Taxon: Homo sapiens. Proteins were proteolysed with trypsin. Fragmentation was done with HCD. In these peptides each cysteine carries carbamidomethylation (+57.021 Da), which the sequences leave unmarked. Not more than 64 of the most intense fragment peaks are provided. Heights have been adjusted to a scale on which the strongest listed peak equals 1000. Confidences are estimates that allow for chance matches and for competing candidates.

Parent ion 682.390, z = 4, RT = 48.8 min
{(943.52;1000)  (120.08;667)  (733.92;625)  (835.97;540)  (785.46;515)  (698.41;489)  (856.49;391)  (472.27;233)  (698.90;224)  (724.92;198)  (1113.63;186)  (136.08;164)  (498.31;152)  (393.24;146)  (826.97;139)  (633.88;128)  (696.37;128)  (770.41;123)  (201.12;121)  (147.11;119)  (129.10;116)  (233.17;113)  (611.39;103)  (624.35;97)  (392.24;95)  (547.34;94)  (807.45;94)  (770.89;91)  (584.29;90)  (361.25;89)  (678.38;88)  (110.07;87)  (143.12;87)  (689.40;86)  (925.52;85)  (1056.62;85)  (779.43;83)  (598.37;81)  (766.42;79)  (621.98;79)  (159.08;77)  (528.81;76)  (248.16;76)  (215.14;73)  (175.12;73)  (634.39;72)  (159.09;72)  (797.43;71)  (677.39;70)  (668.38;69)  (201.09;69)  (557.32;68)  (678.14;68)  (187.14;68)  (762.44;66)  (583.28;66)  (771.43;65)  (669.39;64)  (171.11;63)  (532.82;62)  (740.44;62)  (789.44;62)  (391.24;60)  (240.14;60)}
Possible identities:
#1 EVRQKVQLTIAEAFGISASSLHLTK (firm, 99%)
Theoretical neutral mass: 2725.5127 Da | Protein: 2-oxoglutarate and iron-dependent oxygenase domain-containing protein 3 (OGFOD3, Q6PK18) | Protein positions: 183-207 | Protein's organism: Homo sapiens | Neutral mass: 2725.531 Da | Residues the ladder does not order: E1-V6, Q7-I10, E12-A13
Peaks accounted for: imm H at 110.07 | imm F at 120.08 | y1-H2O at 129.10 | internal GI-CO at 143.12 | y1 at 147.11 | internal SA at 159.08 | internal GI at 171.11 | internal LT-CO at 187.14 | internal AE at 201.09 | a2 at 201.12 | internal LT at 215.14 | y2 at 248.16 | y3 at 361.25 | y7²⁺ at 393.24 | y9²⁺ at 472.27 | y4 at 498.31 | y10²⁺ at 528.81 | b9-H2O²⁺ at 532.82 | y11²⁺ at 557.32 | b10²⁺ at 598.37 | y5 at 611.39 | b17³⁺ at 624.35 | b11²⁺ at 633.88 | p-NH3⁴⁺ at 678.14 | b12-H2O²⁺ at 689.40 | b13-H2O²⁺ at 724.92 | b13²⁺ at 733.92 | b6 at 740.44 | y15²⁺ at 766.42 | y7 at 785.46 | b22³⁺ at 789.44 | b14²⁺ at 807.45 | b15-H2O²⁺ at 826.97 | b15²⁺ at 835.97 | y8 at 856.49 | y9-H2O at 925.52 | y9 at 943.52 | y10 at 1056.62 | y11 at 1113.63